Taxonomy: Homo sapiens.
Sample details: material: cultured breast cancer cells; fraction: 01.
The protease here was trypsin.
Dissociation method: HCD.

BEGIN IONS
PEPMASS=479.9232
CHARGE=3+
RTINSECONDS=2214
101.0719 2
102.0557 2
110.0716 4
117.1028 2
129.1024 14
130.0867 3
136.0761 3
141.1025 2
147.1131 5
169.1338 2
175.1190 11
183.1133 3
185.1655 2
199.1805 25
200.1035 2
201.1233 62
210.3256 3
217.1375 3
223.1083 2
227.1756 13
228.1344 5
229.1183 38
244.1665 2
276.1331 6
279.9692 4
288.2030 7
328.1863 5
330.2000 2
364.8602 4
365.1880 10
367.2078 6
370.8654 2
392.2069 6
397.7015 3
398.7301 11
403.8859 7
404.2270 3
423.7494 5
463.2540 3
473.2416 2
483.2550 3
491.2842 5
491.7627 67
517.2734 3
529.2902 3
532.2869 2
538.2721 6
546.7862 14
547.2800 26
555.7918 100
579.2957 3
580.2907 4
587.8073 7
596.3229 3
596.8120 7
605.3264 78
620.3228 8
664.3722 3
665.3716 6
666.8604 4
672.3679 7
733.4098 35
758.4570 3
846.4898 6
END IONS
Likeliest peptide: DLVQGEHLGRGTR
Probability correct: 0.99
Alternative assignments: n/a
Protein's organism: Homo sapiens
Residues the ladder does not order: D1-L2, L8-T12
Ion assignments: 101.0719: imm. Q | 102.0557: imm. E | 110.0716: imm. H | 175.1190: y1 | 201.1233: a2 | 228.1344: int(VQ) | 229.1183: b2 | 328.1863: b3 | 330.2000: y6++ | 370.8654: y10+++ | 398.7301: y7++ | 403.8859: y11+++ | 463.2540: y8++ | 491.7627: y9++ | 546.7862: y10-H2O++ | 547.2800: y10-NH3++ | 555.7918: y10++ | 596.3229: y11-H2O++ | 596.8120: y11-NH3++ | 605.3264: y11++